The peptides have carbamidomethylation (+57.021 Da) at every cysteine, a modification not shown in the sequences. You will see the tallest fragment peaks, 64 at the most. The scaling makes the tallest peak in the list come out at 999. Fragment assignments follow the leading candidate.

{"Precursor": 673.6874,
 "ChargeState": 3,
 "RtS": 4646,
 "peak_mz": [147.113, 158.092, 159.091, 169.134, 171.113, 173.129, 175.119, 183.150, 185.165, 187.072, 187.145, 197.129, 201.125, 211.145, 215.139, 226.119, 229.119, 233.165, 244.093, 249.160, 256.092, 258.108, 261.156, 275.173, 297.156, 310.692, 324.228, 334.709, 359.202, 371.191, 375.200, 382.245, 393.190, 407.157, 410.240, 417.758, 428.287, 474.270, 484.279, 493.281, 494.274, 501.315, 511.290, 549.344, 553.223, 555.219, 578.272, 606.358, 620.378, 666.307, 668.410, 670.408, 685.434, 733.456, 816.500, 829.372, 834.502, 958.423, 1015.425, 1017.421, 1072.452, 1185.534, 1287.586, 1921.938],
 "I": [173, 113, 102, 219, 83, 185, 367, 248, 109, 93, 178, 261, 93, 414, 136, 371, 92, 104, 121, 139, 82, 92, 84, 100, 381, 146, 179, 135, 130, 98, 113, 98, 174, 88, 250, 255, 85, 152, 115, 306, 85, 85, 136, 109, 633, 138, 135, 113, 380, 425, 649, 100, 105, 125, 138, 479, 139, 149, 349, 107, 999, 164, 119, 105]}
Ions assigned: 158.092 is y(1)-NH3, 171.113 is IG internal, 175.119 is y(1), 183.150 is a(2), 187.072 is GE internal, 187.145 is LT-CO internal, 197.129 is LT-H2O internal, 211.145 is b(2), 215.139 is LT internal, 226.119 is PQ internal, 244.093 is GGE internal, 297.156 is PQA internal, 324.228 is b(3), 393.190 is y(3), 407.157 is GGEY internal, 410.240 is IPQA internal, 511.290 is PQALT internal, 549.344 is b(5), 553.223 is y(4), 620.378 is b(6), 666.307 is y(5), 733.456 is b(7), 816.500 is b(8)-H2O, 829.372 is y(6), 834.502 is b(8), 958.423 is y(7), 1015.425 is y(8), 1072.452 is y(9), 1185.534 is y(10)
Sequences that fit: {"PLIPQALTIGGEYICSMR": "confident"}
Mods: only the fixed ones; Calculated mass: 2018.0329 Da; Error: +3.7 ppm; Share of listed intensity explained: 61%; Backbone bonds with an ion: 14 of 17; Observed mass: 2018.040 Da; Residues the ladder does not order: P1-L2, P4-Q5, S16-M17

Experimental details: Proteins were digested with trypsin. MS/MS fragmentation: HCD.